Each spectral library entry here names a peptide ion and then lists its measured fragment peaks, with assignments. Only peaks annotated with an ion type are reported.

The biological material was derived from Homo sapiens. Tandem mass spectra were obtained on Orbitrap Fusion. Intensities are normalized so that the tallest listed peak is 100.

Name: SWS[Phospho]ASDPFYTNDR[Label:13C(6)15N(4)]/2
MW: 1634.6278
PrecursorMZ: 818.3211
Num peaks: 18
120.080 6 F immonium
136.075 3 Y immonium
159.091 5 W immonium
185.127 14 y1
246.123 21 a2
274.118 19 b2
441.115 3 b3
461.717 4 y7 2+
515.245 15 y4
616.238 3 b6-H3PO4
632.778 8 y11-H3PO4 2+
678.308 14 y5
825.375 7 y6
922.426 100 y7
1037.454 11 y8
1124.483 15 y9
1195.524 8 y10
1264.542 12 y11-H3PO4
Conf.: almost certain, 99%

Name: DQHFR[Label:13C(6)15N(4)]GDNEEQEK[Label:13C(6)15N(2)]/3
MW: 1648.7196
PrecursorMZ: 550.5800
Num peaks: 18
120.081 100 F immonium
137.116 48 y1-H2O
155.127 32 y1
227.067 13 b2-NH3
244.092 14 b2
266.161 24 y2-H2O
284.170 12 y2
381.155 12 b3
395.206 11 y3-NH3
433.695 14 b7 2+
469.555 35 y11 3+
544.580 13 p-H2O 3+
555.239 11 b9 2+
626.775 12 y10-NH3 2+
635.299 47 y10 2+
694.326 25 b5
695.318 12 y11-NH3 2+
703.831 80 y11 2+
Conf.: almost certain, 99%